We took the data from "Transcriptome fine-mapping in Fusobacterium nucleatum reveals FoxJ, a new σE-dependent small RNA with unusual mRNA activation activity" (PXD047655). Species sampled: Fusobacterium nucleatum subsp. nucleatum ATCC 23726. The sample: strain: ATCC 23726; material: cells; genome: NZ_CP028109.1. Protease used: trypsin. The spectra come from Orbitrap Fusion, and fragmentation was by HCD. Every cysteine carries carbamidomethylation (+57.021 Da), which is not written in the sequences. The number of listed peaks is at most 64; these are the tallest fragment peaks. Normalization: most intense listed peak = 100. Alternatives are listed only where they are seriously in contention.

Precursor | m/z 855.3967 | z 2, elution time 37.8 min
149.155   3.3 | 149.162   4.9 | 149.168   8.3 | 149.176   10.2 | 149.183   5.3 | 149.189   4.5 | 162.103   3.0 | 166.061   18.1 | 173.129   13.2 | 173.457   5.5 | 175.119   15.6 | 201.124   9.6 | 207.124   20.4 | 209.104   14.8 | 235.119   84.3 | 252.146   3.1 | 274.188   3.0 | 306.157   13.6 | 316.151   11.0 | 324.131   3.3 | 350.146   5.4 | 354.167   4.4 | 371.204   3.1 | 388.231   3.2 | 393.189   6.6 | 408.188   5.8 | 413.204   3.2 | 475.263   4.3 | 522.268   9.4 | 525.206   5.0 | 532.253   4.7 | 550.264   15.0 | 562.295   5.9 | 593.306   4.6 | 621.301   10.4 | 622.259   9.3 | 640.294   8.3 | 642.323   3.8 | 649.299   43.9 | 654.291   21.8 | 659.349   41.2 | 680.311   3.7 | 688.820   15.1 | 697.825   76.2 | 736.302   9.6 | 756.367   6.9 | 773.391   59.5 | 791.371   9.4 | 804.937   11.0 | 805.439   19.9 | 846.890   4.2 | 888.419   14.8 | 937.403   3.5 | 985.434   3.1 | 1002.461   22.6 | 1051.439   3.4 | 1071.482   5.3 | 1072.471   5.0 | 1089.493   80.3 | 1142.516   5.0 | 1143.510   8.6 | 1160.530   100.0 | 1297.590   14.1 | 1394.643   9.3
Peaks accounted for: 1160.530: y11; 235.119: PH internal; 1089.493: y10; 697.825: y13^2+; 773.391: y7; 649.299: y12^2+; 659.349: y6; 1002.461: y9; 207.124: PH-28 internal; 175.119: y1; 688.820: y13-18^2+; 550.264: b5; 888.419: y8; 209.104: HA internal; 1297.590: y12; 306.157: PHA internal; 173.129: a2; 316.151: b3; 621.301: b6; 201.124: b2; 522.268: a5; 1394.643: y13; 622.259: PHASND internal; 1143.510: y11-17; 640.294: y12-18^2+; 756.367: y7-17; 393.189: PHAS internal; 562.295: y5; 350.146: DPH internal; 1071.482: y10-18; 1072.471: y10-17; 1142.516: y11-18; 532.253: b5-18; 593.306: a6; 475.263: y4; 846.890: precursor-17^2+; 642.323: y6-17; 937.403: b9; 1051.439: b10; 413.204: b4; 388.231: y3; 985.434: y9-17; 371.204: y3-17; 274.188: y2
Suggested sequence: SLDPHASNDNPSSNVR (0.99)
Molecular formula: C68H108N24O28 | Precursor mass error: +1.4 ppm | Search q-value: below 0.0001 | Species: Fusobacterium nucleatum | Stretches of unproven order: S1-L2